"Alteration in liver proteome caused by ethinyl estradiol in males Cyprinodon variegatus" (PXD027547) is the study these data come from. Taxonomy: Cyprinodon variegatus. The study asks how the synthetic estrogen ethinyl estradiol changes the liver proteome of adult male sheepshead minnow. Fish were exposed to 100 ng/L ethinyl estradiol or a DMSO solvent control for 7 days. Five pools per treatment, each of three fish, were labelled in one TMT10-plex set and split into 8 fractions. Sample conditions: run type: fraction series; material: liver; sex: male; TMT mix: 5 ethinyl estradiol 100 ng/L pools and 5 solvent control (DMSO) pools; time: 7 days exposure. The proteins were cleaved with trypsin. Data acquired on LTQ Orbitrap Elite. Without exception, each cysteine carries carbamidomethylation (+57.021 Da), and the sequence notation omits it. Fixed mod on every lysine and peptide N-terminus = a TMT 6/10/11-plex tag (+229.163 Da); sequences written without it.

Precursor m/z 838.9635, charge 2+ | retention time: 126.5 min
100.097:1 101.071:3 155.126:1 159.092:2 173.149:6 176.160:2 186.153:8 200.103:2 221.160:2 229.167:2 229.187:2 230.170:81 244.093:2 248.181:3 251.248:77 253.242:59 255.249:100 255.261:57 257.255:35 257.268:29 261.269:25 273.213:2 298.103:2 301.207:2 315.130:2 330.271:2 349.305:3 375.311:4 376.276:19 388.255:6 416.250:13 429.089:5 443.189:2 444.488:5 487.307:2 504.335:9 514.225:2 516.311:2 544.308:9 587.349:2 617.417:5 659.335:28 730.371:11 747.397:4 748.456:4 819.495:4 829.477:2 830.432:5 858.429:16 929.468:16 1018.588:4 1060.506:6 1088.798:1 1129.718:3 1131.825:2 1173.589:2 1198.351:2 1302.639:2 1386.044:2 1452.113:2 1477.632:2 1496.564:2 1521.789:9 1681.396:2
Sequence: WQDAQAMLQK
Reliability: 0.99
Modifications: only the fixed ones; Theoretical neutral mass: 1675.9122 Da; Precursor mass error: +0.2 ppm; Bond coverage: 9 of 9; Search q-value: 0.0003; Protein: Sorting nexin-1 (A0A3Q2CTD2); Protein positions: 637-646; Neutral mass: 1675.912 Da
Annotated peaks: 101.071 immonium Q; 159.092 immonium W; 230.170 cleaved tag; 315.130 QDA internal; 376.276 y1; 388.255 a1; 416.250 b1; 443.189 QDAQ internal; 487.307 y2-NH3; 504.335 y2; 516.311 a2; 544.308 b2; 617.417 y3; 659.335 b3; 730.371 b4; 748.456 y4; 819.495 y5; 830.432 a5; 858.429 b5; 929.468 b6; 1018.588 y7; 1060.506 b7; 1173.589 b8